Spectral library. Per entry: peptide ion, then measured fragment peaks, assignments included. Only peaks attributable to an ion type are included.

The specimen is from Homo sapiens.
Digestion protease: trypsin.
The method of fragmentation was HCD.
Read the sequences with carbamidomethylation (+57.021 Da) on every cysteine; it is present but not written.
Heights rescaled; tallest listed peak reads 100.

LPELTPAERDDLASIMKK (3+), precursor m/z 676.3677
<peaks>
129.102 <100.0%> "y1-H2O"
130.086 <14.6%> "y1-NH3"
147.113 <27.7%> "y1"
173.128 <10.0%> "int SI-CO"
183.149 <28.1%> "a2"
187.144 <5.2%> "int LT-CO"
199.107 <46.9%> "int TP"
201.123 <6.1%> "int SI"
211.144 <18.3%> "b2"
215.139 <13.7%> "int LT"
227.102 <83.8%> "int PE"
243.133 <7.7%> "int EL"
257.197 <6.9%> "y2-H2O"
260.142 <30.9%> "int MK"
275.207 <40.7%> "y2"
340.186 <60.7%> "b3"
406.247 <24.7%> "y3"
441.234 <14.6%> "int PELT"
606.362 <8.1%> "y5"
638.670 <36.9%> "y17+++"
684.295 <5.2%> "int PAERDD"
728.383 <5.3%> "y13-H2O++"
728.879 <7.3%> "y13-NH3++"
737.389 <78.4%> "y13++"
745.875 <6.5%> "b14-H2O++"
787.913 <44.4%> "y14++"
790.485 <8.0%> "y7"
835.451 <6.6%> "y15-H2O++"
844.454 <69.8%> "y15++"
899.971 <14.1%> "y16-H2O++"
908.976 <62.5%> "y16++"
957.503 <18.7%> "y17++"
1473.767 <6.9%> "y13"
1508.759 <6.6%> "b14"
</peaks>
Match confidence: confident, 99%

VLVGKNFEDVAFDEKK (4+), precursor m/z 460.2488
<peaks>
120.081 <25.7%> "imm(F)"
129.102 <100.0%> "y1-H2O"
130.086 <11.3%> "y1-NH3"
147.113 <15.9%> "y1"
185.165 <89.0%> "a2"
186.124 <26.8%> "int GK"
193.624 <4.5%> "y3-H2O++"
213.160 <29.9%> "b2"
234.124 <8.4%> "int NF-CO"
240.134 <22.4%> "int EK-H2O"
245.077 <8.7%> "int ED"
258.144 <4.3%> "int EK"
262.119 <8.8%> "int NF"
263.102 <13.4%> "int FD"
275.208 <23.5%> "y2"
300.167 <4.5%> "int GKN"
333.676 <9.5%> "y5++"
334.140 <10.1%> "int AFD"
369.196 <6.1%> "y6++"
386.240 <12.1%> "y3-H2O"
392.145 <9.2%> "int FED"
399.236 <7.3%> "int VGKN"
404.250 <14.5%> "y3"
463.179 <5.7%> "int AFDE"
506.190 <6.0%> "int NFED"
519.278 <24.0%> "y4"
551.299 <6.7%> "b10++"
648.329 <5.3%> "y5-H2O"
666.346 <39.9%> "y5"
737.383 <50.3%> "y6"
763.879 <7.4%> "y13++"
764.377 <8.0%> "y13++ 13C"
836.451 <9.6%> "y7"
951.477 <10.9%> "y8"
1080.519 <6.8%> "y9"
</peaks>
Match confidence: confident, 99%

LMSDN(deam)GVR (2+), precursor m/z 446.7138
<peaks>
104.053 <10.9%> "imm(M)"
112.087 <2.1%> "imm(R-NH3)"
129.102 <18.1%> "int GV-CO"
157.097 <2.2%> "int GV"
158.092 <4.8%> "y1-NH3"
175.119 <23.1%> "y1"
191.084 <2.3%> "int MS-CO"
203.066 <2.1%> "int SD"
217.137 <95.1%> "a2"
219.080 <3.0%> "int MS"
245.132 <15.6%> "b2"
257.160 <2.3%> "y2-NH3"
314.182 <2.4%> "y3-NH3"
331.209 <70.2%> "y3"
381.166 <2.1%> "y7-H2O++"
428.226 <5.6%> "y4-H2O"
429.208 <6.1%> "y4-NH3"
561.263 <11.4%> "y5"
630.283 <4.7%> "y6-H2O"
631.266 <3.6%> "y6-NH3"
648.294 <100.0%> "y6"
761.323 <6.3%> "y7-H2O"
779.335 <26.5%> "y7"
</peaks>
Match confidence: confident, 99%

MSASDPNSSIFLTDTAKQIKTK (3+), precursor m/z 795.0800
<peaks>
104.053 <34.1%> "imm(M)"
120.081 <11.3%> "imm(F)"
129.103 <28.7%> "y1-H2O"
130.087 <11.4%> "y1-NH3"
131.082 <4.9%> "int SA-CO"
147.113 <16.4%> "y1"
159.077 <12.7%> "int SA"
173.129 <40.0%> "int SI-CO"
191.085 <23.4%> "a2"
201.069 <14.6%> "b2-H2O"
201.124 <30.1%> "int SI"
212.103 <5.1%> "int PN"
219.080 <24.3%> "b2"
248.161 <8.6%> "y2"
272.106 <36.2%> "b3-H2O"
290.117 <5.7%> "b3"
299.135 <4.8%> "int PNS"
361.135 <8.6%> "int SASD"
377.150 <5.1%> "b4"
474.165 <9.8%> "b5-H2O"
492.176 <8.9%> "b5"
697.410 <4.5%> "y12++"
840.982 <4.6%> "y15++"
897.997 <10.6%> "y16++"
917.579 <4.5%> "y8"
937.526 <17.8%> "y17-H2O++"
946.529 <100.0%> "y17++"
1004.036 <16.2%> "y18++"
1047.560 <29.8%> "y19++"
1083.070 <26.3%> "y20++"
1118.077 <10.2%> "y21-NH3++"
1126.585 <13.1%> "y21++"
1133.647 <15.0%> "y10"
1393.790 <4.3%> "y12"
</peaks>
Match confidence: confident, 99%